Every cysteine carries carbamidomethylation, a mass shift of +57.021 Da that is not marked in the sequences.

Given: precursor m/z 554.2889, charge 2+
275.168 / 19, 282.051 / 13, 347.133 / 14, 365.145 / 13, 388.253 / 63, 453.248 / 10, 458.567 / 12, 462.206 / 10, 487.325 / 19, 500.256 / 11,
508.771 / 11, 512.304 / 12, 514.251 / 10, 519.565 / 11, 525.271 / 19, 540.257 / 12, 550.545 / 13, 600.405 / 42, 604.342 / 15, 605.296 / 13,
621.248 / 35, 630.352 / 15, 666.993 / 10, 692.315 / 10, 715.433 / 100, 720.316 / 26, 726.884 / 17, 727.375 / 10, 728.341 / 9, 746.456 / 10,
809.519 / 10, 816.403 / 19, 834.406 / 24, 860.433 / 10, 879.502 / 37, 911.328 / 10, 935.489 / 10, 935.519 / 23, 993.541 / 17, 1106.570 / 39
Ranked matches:
- N[+0.9840]GGYDLVIAGK | secure
Modifications: deamidation on N1; Formula: C49H78N12O17; Calculated monoisotopic mass: 1106.5608 Da; Bond coverage: 6 of 10; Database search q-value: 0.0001; Neutral mass: 1106.563 Da; Residues whose order the peaks leave open: N1-G2, G3-Y4, A9-K11
Fragment matches: 275.168: y(3) | 388.253: y(4) | 487.325: y(5) | 600.405: y(6) | 715.433: y(7) | 935.519: y(9) | 621.248: b(6) | 720.316: b(7)

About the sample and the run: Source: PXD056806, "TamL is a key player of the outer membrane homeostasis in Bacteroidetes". This one is from Flavobacterium johnsoniae. Experimental condition: medium: CYE medium. For digestion, trypsin was used. MS instrument: timsTOF Pro.